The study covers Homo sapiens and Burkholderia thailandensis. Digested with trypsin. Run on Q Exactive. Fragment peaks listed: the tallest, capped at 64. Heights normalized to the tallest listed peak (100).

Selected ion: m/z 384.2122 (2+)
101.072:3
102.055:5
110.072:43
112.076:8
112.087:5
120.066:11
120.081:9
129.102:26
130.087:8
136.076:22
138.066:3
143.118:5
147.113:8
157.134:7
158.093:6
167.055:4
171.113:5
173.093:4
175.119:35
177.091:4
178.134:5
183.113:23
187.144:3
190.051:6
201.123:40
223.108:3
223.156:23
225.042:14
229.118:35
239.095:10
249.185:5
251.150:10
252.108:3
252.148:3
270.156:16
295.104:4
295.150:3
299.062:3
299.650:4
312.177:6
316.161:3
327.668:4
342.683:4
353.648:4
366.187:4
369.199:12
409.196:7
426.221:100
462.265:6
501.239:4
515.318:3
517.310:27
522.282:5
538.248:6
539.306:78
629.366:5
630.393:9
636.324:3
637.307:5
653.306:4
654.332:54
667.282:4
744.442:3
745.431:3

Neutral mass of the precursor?
Multiplying (m/z − 1.00728) by 2 gives a neutral mass of 766.410 Da.

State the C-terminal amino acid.
That is arginine (R).

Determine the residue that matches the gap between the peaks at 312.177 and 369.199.
The residue matching the gap of 57.022 is glycine (G), residue mass 57.021.

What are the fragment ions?
ion	m/z
y1	175.119
y2	312.177
y3	369.199
y4	426.221
y5	539.306
y5^2	270.156
y6	654.332
y6^2	327.668
b2	229.118
y1-17	158.093
y2-17	295.150
y4-17	409.196
y5-17	522.282
y6-18	636.324
y6-17	637.307
a2	201.123
int IG-28	143.118
int IG	171.113
int GGH	252.108
immonium H	110.072
immonium R-17	112.087

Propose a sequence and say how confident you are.
LDIGGHR
Est. probability: 99%